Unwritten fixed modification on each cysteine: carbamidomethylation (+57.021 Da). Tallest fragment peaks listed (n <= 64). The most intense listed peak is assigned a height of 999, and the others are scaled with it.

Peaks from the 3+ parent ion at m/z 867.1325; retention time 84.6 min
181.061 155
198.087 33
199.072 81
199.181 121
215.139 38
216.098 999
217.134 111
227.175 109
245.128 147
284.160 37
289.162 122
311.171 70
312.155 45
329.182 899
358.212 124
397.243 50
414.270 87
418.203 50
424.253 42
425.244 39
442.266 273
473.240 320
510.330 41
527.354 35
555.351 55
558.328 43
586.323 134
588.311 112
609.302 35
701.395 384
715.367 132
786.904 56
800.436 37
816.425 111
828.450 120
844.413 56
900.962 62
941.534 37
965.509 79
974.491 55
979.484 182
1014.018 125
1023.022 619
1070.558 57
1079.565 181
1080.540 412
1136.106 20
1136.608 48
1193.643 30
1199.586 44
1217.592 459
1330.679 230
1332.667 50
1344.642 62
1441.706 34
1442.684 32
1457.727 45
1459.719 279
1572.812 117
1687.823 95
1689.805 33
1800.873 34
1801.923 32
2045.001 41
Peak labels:
198.087,b2-18
199.072,b2-17
199.181,internal LI-28
216.098,b2
217.134,internal PF-28
227.175,internal LI
245.128,internal PF
289.162,y2
311.171,b3-18
312.155,b3-17
329.182,b3
358.212,internal LPF
414.270,a4
418.203,y3
424.253,b4-18
425.244,b4-17
442.266,b4
473.240,internal PFLD
527.354,a5
555.351,b5
586.323,internal PFLDI
588.311,y5
609.302,y10^2
701.395,y6
715.367,internal PFLDIE
786.904,y13^2
816.425,y7
844.413,y14^2
900.962,y15^2
974.491,y16^2
979.484,y8
1014.018,y17-18^2
1023.022,y17^2
1070.558,y18-18^2
1079.565,y18^2
1080.540,y9
1136.106,y19^2
1136.608,y19^2 13C
1199.586,y10-18
1217.592,y10
1330.679,y11
1441.706,y12-18
1442.684,y12-17
1459.719,y12
1572.812,y13
1687.823,y14
Rank 1: SQLILPFLDIELHTYDLGIENR 0.99
PTMs: none
Monoisotopic mass: 2598.3694 Da
Precursor mass error: +2.4 ppm
Share of listed intensity explained: 89%
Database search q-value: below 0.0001
Observed mass: 2598.376 Da

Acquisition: Sample species: Drosophila melanogaster. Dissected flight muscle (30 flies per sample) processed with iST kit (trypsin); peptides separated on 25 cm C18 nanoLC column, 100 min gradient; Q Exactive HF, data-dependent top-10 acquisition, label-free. The sample: material: flight muscle. Digestion of the proteins employed trypsin. MS2 spectra: HCD, acquired on Q Exactive HF.